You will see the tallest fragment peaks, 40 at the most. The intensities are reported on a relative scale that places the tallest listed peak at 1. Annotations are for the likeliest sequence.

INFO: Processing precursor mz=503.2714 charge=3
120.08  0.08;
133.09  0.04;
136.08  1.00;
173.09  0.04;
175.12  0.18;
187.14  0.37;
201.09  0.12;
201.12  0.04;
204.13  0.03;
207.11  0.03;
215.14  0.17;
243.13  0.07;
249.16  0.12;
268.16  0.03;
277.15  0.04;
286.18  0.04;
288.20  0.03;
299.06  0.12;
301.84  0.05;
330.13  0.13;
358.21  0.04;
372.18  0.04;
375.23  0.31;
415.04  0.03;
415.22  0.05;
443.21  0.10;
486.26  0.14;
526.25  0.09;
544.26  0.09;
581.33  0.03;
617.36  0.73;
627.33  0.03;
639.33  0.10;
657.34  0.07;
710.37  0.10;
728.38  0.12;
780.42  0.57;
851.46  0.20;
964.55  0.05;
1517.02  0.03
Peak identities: Y immonium at 136.08, internal AE-CO at 173.09, y1 at 175.12, a2 at 187.14, internal AE at 201.09, internal SL at 201.12, b2 at 215.14, internal EL at 243.13, internal YL-CO at 249.16, b3-H2O at 268.16, internal YL at 277.15, b3 at 286.18, y2 at 288.20, internal AEE at 330.13, y3-NH3 at 358.21, internal EEL at 372.18, y3 at 375.23, b4 at 415.22, internal LAEE at 443.21, y4-H2O at 486.26, b5-H2O at 526.25, b5 at 544.26, y5 at 617.36, b6-H2O at 639.33, b6 at 657.34, b7-H2O at 710.37, b7 at 728.38, y6 at 780.42, y7 at 851.46, y8 at 964.55
Proposed sequence: TLAEELAYLESLR
Probability: 0.99
Competing matches: none in contention
Matched intensity: 92% | Protein: Uncharacterized protein (SMACR_00428, A0A8S8ZR55) | Position in protein: 90-102 | Measured neutral mass: 1506.792 Da

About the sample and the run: Sample source (organism): Sordaria macrospora. Recorded for this sample: strain: R19027 (wild type); genotype: wild type; genome: PRJNA391581; material: mycelium; time: 7 days; medium: BMM liquid medium; method: trypsin digestion, pH 8. The digestion used trypsin.